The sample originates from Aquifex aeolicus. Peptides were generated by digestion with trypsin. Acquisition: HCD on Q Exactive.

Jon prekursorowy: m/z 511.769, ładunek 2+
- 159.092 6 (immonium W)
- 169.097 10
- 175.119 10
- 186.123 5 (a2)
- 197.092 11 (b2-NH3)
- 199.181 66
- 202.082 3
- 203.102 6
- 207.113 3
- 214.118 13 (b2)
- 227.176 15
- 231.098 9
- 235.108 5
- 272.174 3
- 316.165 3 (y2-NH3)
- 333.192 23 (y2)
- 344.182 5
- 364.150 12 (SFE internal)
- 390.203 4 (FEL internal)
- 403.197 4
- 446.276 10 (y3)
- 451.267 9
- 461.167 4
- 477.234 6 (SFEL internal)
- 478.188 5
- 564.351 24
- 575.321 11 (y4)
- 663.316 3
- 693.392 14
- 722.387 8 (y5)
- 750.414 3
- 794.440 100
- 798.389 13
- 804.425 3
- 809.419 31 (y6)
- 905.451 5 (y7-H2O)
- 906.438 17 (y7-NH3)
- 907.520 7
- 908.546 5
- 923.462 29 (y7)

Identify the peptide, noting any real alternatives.
VNSFELWK [0.99]
Probably co-isolated: LITELYIR/2 at m/z 510.81, with y1 175.119, b2 227.176, y3 451.267, y4 564.351, y5 693.392, y6 794.440, y7 907.520